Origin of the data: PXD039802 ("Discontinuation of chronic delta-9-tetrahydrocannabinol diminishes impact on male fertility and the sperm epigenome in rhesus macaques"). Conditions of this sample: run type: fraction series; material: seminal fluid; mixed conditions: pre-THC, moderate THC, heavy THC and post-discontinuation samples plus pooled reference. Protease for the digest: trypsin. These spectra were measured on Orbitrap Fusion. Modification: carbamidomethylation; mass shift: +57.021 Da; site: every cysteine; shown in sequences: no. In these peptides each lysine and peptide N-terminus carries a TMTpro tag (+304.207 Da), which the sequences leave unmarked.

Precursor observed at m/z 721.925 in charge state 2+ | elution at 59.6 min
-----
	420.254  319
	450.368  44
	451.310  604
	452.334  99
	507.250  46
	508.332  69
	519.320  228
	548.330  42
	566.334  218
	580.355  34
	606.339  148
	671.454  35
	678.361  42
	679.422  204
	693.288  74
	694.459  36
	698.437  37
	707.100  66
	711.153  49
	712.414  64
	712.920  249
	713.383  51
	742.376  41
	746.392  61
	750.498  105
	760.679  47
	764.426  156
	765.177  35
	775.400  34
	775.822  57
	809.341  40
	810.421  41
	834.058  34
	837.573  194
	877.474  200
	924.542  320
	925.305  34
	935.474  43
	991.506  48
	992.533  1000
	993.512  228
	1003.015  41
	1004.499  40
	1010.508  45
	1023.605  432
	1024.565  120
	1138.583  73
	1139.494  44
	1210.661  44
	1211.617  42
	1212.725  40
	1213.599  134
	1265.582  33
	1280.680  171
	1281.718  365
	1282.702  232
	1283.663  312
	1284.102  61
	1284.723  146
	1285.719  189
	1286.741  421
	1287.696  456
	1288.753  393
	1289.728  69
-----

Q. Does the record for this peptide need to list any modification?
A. Nope.

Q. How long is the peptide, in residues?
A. Length: 8 residues.

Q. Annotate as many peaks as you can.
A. 992.533 [b7]; 451.310 [y1]; 1023.605 [y7]; 924.542 [y6]; 420.254 [b1]; 712.920 [prec-18(2+)]; 519.320 [b2]; 566.334 [y2]; 679.422 [y3]; 877.474 [b6]; 764.426 [b5]; 606.339 [b3]; 750.498 [y4]; 746.392 [b5-18]; 713.383 [prec-17(2+)]; 548.330 [y2-18]

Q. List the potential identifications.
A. DVSSALDK
Posterior probability: 0.99

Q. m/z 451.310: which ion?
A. The peak at m/z 451.310 is assigned to y1, which represents the last residue (K), charge 1+.

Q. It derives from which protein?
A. Apolipoprotein C-I, basic form (APOC1B, H9FNA4), residues 29 to 36 (shared; other genes: 1).

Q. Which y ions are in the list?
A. y1, y2, y3, y4, y6 and y7.

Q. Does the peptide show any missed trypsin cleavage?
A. None.